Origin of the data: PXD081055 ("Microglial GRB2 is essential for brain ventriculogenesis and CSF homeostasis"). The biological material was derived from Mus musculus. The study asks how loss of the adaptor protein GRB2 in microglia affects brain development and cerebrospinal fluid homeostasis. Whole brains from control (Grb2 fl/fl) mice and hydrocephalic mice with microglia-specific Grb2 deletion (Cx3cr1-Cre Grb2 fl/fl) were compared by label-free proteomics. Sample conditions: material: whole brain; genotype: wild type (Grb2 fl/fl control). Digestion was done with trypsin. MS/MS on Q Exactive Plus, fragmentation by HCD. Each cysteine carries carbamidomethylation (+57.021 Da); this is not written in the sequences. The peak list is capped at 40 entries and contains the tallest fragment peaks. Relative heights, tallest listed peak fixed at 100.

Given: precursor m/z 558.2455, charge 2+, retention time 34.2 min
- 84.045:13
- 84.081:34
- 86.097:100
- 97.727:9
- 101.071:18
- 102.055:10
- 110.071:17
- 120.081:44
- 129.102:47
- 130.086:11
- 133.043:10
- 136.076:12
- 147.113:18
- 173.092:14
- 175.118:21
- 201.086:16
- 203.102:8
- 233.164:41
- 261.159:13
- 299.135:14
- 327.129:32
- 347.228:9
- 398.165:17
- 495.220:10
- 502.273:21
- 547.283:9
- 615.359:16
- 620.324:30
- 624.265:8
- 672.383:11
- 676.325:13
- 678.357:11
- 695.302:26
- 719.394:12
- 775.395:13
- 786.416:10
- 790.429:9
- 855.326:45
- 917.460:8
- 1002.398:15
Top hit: IFCAECSTK - 0.99
Mods: only the fixed ones | Molecular formula: C46H74N12O16S2 | Precursor mass error: -2.0 ppm | Bond coverage: 6 of 8 | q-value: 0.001 | Taxon: Mus musculus | Neutral mass: 1114.476 Da | Cleavage: one end was not made by the enzyme | Residues whose order the peaks leave open: C6-T8
Identified fragments:
84.05 imm E-H2O
84.08 imm K-NH3
86.10 imm L/I
102.06 imm E
120.08 imm F
129.10 y1-H2O
130.09 y1-NH3
133.04 imm C(cam)
147.11 y1
173.09 internal-AE-CO
201.09 internal-AE
233.16 a2
261.16 b2
495.22 y4
624.27 y5
695.30 y6
855.33 y7
1002.40 y8